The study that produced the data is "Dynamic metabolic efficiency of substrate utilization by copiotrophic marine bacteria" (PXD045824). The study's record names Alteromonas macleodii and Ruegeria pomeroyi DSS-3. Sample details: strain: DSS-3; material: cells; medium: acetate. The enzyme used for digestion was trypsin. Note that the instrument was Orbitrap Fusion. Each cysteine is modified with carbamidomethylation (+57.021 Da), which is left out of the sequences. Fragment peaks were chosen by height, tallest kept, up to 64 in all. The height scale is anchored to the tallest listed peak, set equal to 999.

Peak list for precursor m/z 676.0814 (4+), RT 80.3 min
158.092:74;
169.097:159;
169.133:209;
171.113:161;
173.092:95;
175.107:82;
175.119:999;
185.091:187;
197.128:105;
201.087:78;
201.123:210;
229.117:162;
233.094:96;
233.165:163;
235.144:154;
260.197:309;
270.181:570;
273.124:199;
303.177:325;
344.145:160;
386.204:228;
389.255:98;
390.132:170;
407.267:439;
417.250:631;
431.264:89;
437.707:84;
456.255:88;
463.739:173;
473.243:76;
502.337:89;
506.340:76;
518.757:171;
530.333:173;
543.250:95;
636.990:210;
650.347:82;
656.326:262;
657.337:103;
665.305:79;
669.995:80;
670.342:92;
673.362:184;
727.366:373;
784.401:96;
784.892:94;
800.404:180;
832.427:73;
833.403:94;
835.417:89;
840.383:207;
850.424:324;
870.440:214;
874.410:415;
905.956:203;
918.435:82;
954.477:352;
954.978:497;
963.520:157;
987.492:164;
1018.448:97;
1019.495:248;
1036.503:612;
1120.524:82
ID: TTAEYVEPAATLDEERDQHVASLR
Confidence in the match: highly likely, 90%
Runners-up: none close
PTMs: none
Elemental formula: C114H181N33O43
Error: -1.0 ppm
Explained intensity: 22%
Bonds covered: 7 of 23
Species: Ruegeria pomeroyi
Precursor neutral mass: 2700.296 Da
Fragment ions:
158.092	y1-NH3
175.107	a2
175.119	y1
185.091	b2-H2O
665.305	b6
670.342	y11^2
784.401	y13^2
870.440	y15^2
905.956	y16^2
954.477	y17^2
954.978	y17^2+i